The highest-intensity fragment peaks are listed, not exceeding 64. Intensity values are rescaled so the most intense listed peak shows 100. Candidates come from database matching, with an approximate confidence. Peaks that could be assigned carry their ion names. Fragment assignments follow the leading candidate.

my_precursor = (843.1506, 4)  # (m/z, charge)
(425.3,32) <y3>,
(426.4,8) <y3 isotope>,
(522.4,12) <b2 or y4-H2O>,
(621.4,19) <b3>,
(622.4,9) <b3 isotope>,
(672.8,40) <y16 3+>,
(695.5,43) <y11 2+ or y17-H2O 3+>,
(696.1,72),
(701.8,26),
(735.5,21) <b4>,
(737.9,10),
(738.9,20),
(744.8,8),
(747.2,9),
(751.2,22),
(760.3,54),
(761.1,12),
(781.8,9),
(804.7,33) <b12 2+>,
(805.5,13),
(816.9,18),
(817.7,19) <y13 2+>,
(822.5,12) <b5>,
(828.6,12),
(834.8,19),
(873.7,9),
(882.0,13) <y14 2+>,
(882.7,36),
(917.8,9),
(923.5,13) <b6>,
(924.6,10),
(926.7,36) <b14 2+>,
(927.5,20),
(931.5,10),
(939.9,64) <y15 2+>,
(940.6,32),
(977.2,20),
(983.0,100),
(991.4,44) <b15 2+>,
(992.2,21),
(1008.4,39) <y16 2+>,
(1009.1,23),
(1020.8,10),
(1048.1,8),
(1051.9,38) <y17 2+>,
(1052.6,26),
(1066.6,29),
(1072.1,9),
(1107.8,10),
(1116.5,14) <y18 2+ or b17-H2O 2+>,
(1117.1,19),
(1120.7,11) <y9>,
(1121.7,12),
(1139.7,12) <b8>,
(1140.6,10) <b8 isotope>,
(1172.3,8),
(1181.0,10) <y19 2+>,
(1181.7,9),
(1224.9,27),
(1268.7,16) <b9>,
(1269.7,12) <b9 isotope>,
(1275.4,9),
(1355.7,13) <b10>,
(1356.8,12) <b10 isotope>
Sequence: [TMT6plex]-EYVNSTSEESHDEDEIRPVQQQDLHR, 99%
Mods: a TMT 6/10/11-plex tag on the N-terminus
Molecular formula: C137[13C]4H218N41[15N]O54
Error: +0.7 ppm
Explained intensity: 44%
Backbone bonds with an ion: 15 of 25
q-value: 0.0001
Protein's organism: Homo sapiens
Observed mass: 3368.573 Da
Order not shown by the fragments: E1-V3, I16-R17, P18-D23, L24-R26

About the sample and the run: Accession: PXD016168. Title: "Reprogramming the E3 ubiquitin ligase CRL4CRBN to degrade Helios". organism=Homo sapiens. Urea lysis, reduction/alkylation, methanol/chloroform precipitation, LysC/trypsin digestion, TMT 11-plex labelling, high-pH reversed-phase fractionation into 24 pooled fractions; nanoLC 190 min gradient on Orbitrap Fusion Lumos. Recorded for this sample: run type: fraction series; strain: Jurkat; material: cells; health: T-cell acute lymphoblastic leukemia cell line; time: 4 hours; tmt channels: vehicle (DMSO) x3, ALV1 1 µM, ALV2 1 µM; fraction: 21. The digesting enzyme was trypsin. Fragment spectra were generated by CID and measured on Orbitrap Fusion Lumos. Fragment m/z values are accurate only to about 0.5.